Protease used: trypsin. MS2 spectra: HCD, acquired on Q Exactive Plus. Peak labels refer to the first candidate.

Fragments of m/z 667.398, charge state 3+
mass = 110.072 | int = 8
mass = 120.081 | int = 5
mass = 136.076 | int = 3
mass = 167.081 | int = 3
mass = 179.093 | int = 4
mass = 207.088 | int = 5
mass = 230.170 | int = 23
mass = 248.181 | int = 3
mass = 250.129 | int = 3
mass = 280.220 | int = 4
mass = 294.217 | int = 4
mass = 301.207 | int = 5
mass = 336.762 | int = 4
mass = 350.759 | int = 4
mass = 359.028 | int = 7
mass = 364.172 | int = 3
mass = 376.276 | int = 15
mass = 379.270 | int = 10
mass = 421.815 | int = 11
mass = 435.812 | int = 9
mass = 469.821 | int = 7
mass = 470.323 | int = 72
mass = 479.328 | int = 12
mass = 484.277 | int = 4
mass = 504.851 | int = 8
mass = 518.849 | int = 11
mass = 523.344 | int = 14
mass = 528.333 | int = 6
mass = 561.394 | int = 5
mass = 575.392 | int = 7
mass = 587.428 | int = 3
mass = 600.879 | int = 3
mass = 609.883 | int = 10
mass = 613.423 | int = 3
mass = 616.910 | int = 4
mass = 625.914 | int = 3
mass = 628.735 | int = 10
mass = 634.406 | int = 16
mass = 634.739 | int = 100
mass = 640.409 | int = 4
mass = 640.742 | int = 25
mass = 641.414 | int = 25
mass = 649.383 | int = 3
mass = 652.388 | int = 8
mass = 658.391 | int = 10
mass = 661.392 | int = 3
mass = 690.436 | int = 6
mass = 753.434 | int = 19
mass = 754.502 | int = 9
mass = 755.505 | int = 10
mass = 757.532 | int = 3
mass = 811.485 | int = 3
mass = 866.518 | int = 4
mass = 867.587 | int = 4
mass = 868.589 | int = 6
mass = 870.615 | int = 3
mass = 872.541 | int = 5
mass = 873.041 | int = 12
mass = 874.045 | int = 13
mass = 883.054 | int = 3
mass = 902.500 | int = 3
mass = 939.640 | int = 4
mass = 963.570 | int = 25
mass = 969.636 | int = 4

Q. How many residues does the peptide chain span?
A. Its length is 11 residues.

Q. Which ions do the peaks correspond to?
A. 376.276 (y1 +K[TMT6plex]); 523.344 (y2 +F); 652.388 (y3 +E); 753.434 (y4 +T); 866.518 (y5 +L); 963.570 (y6 +P); 587.428 (b1 +[TMT6plex]-K[TMT6plex]); 294.217 (b1²⁺); 350.759 (b2²⁺ +L); 757.532 (b3 +G); 379.270 (b3²⁺); 870.615 (b4 +L); 435.812 (b4²⁺); 658.391 (y10-H3PO4²⁺); 939.640 (b5-H3PO4); 470.323 (b5-H3PO4²⁺); 518.849 (b6-H3PO4²⁺); 575.392 (b7-H3PO4²⁺); 625.914 (b8-H3PO4²⁺); 690.436 (b9-H3PO4²⁺); 634.739 (precursor-H3PO4³⁺); 661.392 (precursor-H2O³⁺); 120.081 (Imm-F); 230.170 (whole tag)

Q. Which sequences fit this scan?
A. [TMT6plex]-K[TMT6plex]LGLS[Phospho]PLTEFK[TMT6plex] (99%)

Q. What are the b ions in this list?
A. b1, b2, b3 and b4.

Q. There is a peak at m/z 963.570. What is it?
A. m/z 963.570 is due to y6, that is, the last 6 residues (PLTEFK), charge 1+.

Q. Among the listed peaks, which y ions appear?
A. y1, y2, y3, y4, y5 and y6.

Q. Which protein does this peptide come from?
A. Tpd52 like 2b isoform X1 (tpd52l2b, A0A8M9PWB5), residues 82 to 92.